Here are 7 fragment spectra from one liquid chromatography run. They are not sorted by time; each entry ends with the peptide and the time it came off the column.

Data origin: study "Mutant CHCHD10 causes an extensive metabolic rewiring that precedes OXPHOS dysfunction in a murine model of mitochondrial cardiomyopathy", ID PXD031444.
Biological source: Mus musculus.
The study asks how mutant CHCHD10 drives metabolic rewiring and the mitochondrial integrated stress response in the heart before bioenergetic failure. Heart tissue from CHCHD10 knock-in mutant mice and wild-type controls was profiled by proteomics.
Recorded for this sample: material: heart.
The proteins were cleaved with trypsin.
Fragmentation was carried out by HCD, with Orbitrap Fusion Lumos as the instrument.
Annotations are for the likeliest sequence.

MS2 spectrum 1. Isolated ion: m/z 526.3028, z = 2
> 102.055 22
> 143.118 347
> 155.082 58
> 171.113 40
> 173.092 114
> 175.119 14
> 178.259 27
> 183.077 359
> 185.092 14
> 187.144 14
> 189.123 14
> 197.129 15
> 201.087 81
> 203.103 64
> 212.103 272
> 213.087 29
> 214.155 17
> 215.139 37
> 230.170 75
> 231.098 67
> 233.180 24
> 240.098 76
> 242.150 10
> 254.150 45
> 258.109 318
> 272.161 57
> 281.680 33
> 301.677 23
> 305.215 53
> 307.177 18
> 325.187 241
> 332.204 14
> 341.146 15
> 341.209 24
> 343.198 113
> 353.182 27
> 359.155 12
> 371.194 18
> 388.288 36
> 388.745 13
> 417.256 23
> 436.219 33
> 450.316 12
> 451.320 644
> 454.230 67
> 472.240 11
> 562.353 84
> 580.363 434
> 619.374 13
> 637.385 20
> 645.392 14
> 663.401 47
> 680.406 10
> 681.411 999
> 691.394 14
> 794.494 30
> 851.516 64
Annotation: 451.320: y1, 580.363: y2, 681.411: y3, 794.494: y4, 851.516: y5, 201.087: b2, 258.109: b3, 371.194: b4, 472.240: b5, 562.353: y2-H2O, 663.401: y3-H2O, 388.745: y4-H2O++, 417.256: y5-H2O++, 183.077: b2-H2O, 240.098: b3-H2O, 353.182: b4-H2O, 454.230: b5-H2O, 102.055: a1, 173.092: a2, 343.198: a4, 143.118: internal GI-CO, 171.113: internal GI, 187.144: internal IT-CO, 197.129: internal IT-H2O, 203.103: internal TE-CO, 213.087: internal TE-H2O, 215.139: internal IT, 231.098: internal TE, 242.150: internal AGI, 254.150: internal GIT-H2O, 272.161: internal GIT, 305.215: tag ion
Shortlist:
1. EAGITEK(+304.21) (98%)
Elution time: 16.5 minutes

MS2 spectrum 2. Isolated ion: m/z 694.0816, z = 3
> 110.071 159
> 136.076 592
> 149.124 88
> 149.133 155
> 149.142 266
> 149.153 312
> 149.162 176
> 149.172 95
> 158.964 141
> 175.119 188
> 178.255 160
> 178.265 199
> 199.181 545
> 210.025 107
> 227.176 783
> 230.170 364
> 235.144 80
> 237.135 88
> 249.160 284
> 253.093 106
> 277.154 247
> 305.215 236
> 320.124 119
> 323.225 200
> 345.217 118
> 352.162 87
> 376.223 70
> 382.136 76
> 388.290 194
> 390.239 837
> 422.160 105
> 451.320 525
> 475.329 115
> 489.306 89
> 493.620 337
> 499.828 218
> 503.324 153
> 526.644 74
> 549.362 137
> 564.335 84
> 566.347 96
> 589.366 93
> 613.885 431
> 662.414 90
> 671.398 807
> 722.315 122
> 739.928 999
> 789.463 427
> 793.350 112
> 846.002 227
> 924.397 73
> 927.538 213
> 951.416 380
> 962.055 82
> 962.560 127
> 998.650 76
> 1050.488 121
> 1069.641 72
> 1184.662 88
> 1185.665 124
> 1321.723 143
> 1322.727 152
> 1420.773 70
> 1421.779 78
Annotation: 451.320: y1, 566.347: y2, 998.650: y3, 499.828: y3++, 549.362: y4++, 613.885: y5++, 671.398: y6++, 739.928: y7++, 789.463: y8++, 846.002: y9++, 564.335: y9+++, 927.538: y10++, 227.176: b2, 390.239: b3, 503.324: b4, 199.181: a2, 475.329: a4, 237.135: internal VH, 249.160: internal IY-CO, 253.093: internal HD, 277.154: internal IY, 352.162: internal VHD, 376.223: internal YIV, 382.136: internal HDE, 489.306: internal IYIV, 110.071: imm(H), 136.076: imm(Y), 305.215: tag ion
Shortlist:
1. IIYIVHDEVK(+304.21)DK(+304.21) (99%)
Elution time: 42.7 minutes

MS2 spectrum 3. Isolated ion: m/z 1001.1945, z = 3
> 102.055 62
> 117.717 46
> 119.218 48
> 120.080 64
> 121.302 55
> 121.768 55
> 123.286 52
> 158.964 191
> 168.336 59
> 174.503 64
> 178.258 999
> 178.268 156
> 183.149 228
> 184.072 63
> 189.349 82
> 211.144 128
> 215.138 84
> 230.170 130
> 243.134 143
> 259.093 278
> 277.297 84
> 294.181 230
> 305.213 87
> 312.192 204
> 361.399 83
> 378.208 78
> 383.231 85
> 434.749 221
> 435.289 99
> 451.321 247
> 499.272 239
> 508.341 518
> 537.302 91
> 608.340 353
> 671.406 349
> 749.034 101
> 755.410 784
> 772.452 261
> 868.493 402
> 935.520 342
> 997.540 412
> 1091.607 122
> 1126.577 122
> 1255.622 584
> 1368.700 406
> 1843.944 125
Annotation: 451.321: y1, 508.341: y2, 671.406: y3, 772.452: y4, 935.520: y5, 1091.607: y7, 537.302: b2, 608.340: b3, 755.410: b4, 868.493: b5, 997.540: b6, 1126.577: b7, 1255.622: b8, 1368.700: b9, 183.149: internal LP-CO, 211.144: internal LP, 215.138: internal IT, 243.134: internal LE, 259.093: internal EE, 294.181: internal PIT-H2O, 312.192: internal PIT, 383.231: internal PITA, 102.055: imm(E), 120.080: imm(F), 305.213: tag ion
Shortlist:
1. (+304.21)-TMAFLEEELPITAC(+57.02)GVYTYGK(+304.21) (99%)
Elution time: 108.5 minutes

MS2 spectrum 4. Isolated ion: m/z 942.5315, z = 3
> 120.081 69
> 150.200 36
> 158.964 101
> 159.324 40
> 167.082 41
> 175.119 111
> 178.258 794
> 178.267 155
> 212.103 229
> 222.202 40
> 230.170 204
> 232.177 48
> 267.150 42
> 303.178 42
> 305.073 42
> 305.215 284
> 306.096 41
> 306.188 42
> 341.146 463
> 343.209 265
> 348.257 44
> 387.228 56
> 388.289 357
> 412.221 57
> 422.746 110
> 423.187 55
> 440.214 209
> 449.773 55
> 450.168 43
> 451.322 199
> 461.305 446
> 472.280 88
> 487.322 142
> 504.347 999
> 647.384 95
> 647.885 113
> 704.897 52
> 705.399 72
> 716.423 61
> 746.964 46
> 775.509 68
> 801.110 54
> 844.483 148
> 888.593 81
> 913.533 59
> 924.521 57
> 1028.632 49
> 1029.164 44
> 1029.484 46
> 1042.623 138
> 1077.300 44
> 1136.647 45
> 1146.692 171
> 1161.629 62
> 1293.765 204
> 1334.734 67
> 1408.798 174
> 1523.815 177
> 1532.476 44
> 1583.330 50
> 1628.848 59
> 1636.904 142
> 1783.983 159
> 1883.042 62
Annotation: 175.119: y1, 343.209: y3, 775.509: y4, 888.593: y5, 1146.692: y8, 1293.765: y9, 647.384: y9++, 1408.798: y10, 704.897: y10++, 1523.815: y11, 1636.904: y12, 1783.983: y13, 1883.042: y14, 1161.629: y18++, 504.347: b2, 844.483: b5, 422.746: b5++, 472.280: b6++, 1042.623: b7, 487.322: b2-NH3, 212.103: internal PN, 341.146: internal PNE, 440.214: internal PNEV, 120.081: imm(F), 305.215: tag ion, 647.885: y9++ isotope, 705.399: y10++ isotope
Shortlist:
1. AK(+304.21)PNEVVFLDDFGSNLK(+304.21)PAR (99%)
Elution time: 73.8 minutes

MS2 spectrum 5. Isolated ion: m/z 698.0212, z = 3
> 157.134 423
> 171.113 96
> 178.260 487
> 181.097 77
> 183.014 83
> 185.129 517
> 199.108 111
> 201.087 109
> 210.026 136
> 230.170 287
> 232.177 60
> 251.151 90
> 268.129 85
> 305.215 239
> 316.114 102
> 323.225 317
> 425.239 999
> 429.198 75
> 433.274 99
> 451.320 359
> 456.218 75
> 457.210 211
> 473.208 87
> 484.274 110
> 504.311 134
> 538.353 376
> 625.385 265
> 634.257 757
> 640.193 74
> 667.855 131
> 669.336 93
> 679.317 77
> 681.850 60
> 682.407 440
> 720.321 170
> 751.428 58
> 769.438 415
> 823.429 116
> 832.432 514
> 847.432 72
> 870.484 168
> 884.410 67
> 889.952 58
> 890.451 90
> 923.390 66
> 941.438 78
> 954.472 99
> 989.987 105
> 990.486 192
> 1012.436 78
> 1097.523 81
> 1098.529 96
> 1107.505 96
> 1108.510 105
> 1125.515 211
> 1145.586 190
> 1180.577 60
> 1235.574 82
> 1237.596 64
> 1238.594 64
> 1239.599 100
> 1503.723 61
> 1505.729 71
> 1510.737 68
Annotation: 451.320: y1, 538.353: y2, 625.385: y3, 682.407: y4, 769.438: y5, 870.484: y6, 484.274: y7++, 832.432: y14++, 889.952: y15++, 954.472: y16++, 989.987: y17++, 185.129: b2, 429.198: b4, 884.410: b8, 941.438: b9, 1125.515: b11, 751.428: y5-H2O, 823.429: y14-H2O++, 1107.505: b11-H2O, 157.134: a2, 1097.523: a11, 171.113: internal PT-CO, 181.097: internal PT-H2O, 199.108: internal PT, 201.087: internal AE, 316.114: internal AED, 456.218: internal DPSR, 305.215: tag ion, 890.451: y15++ isotope, 990.486: y17++ isotope, 1098.529: a11 isotope, 1108.510: b11-H2O isotope
Shortlist:
1. IAEDPSRDGPSPTSGSSK(+304.21) (99%)
Elution time: 15.1 minutes

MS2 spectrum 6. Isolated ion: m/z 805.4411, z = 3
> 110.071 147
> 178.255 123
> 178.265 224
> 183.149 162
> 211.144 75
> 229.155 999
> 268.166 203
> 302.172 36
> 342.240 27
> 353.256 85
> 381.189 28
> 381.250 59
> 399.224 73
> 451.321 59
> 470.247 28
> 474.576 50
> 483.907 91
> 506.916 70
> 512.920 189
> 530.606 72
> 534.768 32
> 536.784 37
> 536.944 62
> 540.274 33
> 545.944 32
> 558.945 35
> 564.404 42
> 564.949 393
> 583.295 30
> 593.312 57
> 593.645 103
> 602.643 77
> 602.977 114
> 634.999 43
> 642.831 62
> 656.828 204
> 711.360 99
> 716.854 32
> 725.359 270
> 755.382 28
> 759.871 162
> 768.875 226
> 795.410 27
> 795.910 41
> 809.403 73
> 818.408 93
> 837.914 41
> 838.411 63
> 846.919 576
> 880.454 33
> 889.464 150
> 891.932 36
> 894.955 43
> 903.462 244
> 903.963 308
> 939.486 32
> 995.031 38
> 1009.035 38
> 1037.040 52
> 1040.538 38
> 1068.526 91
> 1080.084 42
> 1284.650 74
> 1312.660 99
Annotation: 229.155: y2, 342.240: y3, 939.486: b5, 470.247: b5++, 1068.526: b6, 534.768: b6++, 583.295: b7++, 1312.660: b8, 656.828: b8++, 725.359: b9++, 768.875: b10++, 818.408: b11++, 846.919: b12++, 903.462: b13++, 1037.040: b16++, 211.144: y2-H2O, 381.250: y4-H2O, 759.871: b10-H2O++, 809.403: b11-H2O++, 837.914: b12-H2O++, 838.411: b12-NH3++, 894.955: b13-NH3++, 1040.538: a6, 1284.650: a8, 268.166: internal GLP, 381.189: internal HSVG, 110.071: imm(H), 903.963: b13++ isotope
Shortlist:
1. (+304.21)-YRGEEEPFHSVGLPIGLPL (99%)
Elution time: 95.8 minutes

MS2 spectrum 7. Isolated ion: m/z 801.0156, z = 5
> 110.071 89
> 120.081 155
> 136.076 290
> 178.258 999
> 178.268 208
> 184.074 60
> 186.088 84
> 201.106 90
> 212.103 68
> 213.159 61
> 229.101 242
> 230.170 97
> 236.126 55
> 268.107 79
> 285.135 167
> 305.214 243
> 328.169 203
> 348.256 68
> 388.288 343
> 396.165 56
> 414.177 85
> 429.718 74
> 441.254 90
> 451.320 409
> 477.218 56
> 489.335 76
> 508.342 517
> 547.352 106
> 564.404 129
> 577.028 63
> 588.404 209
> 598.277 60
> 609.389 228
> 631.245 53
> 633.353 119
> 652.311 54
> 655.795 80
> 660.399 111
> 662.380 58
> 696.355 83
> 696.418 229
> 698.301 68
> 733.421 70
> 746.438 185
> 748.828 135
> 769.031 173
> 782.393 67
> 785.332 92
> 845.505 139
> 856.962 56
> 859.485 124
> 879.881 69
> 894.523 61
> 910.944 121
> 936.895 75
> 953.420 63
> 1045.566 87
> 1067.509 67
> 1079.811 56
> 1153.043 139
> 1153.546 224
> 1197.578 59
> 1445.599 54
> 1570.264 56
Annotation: 451.320: y1, 508.342: y2, 609.389: y3, 696.418: y4, 859.485: y5, 285.135: b2, 414.177: b3, 698.301: b5, 785.332: b6, 953.420: b8, 477.218: b8++, 598.277: b10++, 655.795: b11++, 748.828: b13++, 879.881: b15++, 936.895: b16++, 1153.043: b17++, 769.031: b17+++, 396.165: b3-H2O, 328.169: internal PMV, 441.254: internal PMVL, 662.380: internal DNK(+304.21), 110.071: imm(H), 120.081: imm(F), 136.076: imm(Y), 305.214: tag ion, 1153.546: b17++ isotope
Shortlist:
1. FHEFHSPALEDADFDNK(+304.21)PMVLLVGQYSTGK(+304.21) (99%)
Elution time: 83.8 minutes